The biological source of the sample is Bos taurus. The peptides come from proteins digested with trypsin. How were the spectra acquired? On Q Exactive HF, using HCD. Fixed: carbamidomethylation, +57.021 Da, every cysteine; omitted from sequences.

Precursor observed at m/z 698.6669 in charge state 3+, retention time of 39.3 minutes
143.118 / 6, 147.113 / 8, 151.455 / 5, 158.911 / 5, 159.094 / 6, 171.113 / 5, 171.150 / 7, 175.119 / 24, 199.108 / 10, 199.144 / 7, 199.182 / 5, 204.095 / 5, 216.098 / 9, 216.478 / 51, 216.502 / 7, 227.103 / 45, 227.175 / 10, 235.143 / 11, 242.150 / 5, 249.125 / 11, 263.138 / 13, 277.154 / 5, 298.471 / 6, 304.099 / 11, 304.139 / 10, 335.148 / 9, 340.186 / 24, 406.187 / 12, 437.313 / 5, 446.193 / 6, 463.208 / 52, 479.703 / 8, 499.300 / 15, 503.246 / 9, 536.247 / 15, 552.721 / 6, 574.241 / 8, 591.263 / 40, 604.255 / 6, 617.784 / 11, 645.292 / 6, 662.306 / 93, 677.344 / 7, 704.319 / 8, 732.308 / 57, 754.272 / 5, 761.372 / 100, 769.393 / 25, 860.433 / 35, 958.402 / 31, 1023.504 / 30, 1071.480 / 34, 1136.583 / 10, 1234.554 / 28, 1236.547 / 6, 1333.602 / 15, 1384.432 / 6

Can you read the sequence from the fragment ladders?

The precursor ion at m/z 698.6669 carries charge 3+, so its neutral mass is 2092.979 Da.

Series: y; read from: C-terminus; start: water plus a proton (19.018):
y1 175.119: +156.101 = R
y2 335.148: +160.029 = C(+57.02)
y3 406.187: +71.039 = A
y4 463.208: +57.021 = G
y5 591.263: +128.055 = Q
y6 662.306: +71.043 = A
y7 761.372: +99.066 = V
y8 860.433: +99.061 = V
y9 1023.504: +163.071 = Y
y10 1136.583: +113.079 = L/I
Spacing between the final y ion and MH+: 957.40 = an open gap

Series: b; read from: N-terminus; start: a proton (1.007):
b? 604.255: +603.248 = an open gap
b? 732.308: +128.053 = Q
b? 958.402: +226.094 = perhaps E + P (order unknown)
b? 1071.480: +113.078 = L/I
b? 1234.554: +163.074 = Y
b? 1333.602: +99.048 = V

Reading, N- to C-terminus: [603.248 Da]Q[226.094 Da]LYVVAQGACR (unresolved stretches are given as masses). L stands for leucine or isoleucine, which have the same mass.

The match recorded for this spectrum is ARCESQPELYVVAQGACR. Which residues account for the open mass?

ARC[Carbamidomethyl]ES weighs 603.243, for the gap of 603.248.
PE weighs 226.095, for the gap of 226.094.
Total: 2092.978 Da calculated, 2092.979 Da from the precursor.

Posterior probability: 99%
Assignments: 143.118 (internal VA-28), 171.113 (internal VA), 171.150 (internal VV-28), 175.119 (y1), 199.108 (internal PE-28), 199.144 (internal VV), 216.098 (internal SQ), 227.103 (internal PE), 235.143 (internal YV-28), 263.138 (internal YV), 277.154 (internal LY), 335.148 (y2), 340.186 (internal PEL), 406.187 (y3), 463.208 (y4), 479.703 (b8(2+)), 503.246 (internal PELY), 536.247 (b9(2+)), 574.241 (y5-17), 591.263 (y5), 604.255 (b5), 617.784 (b10(2+)), 662.306 (y6), 732.308 (b6), 761.372 (y7), 860.433 (y8), 958.402 (b8), 1023.504 (y9), 1071.480 (b9), 1136.583 (y10), 1234.554 (b10), 1333.602 (b11)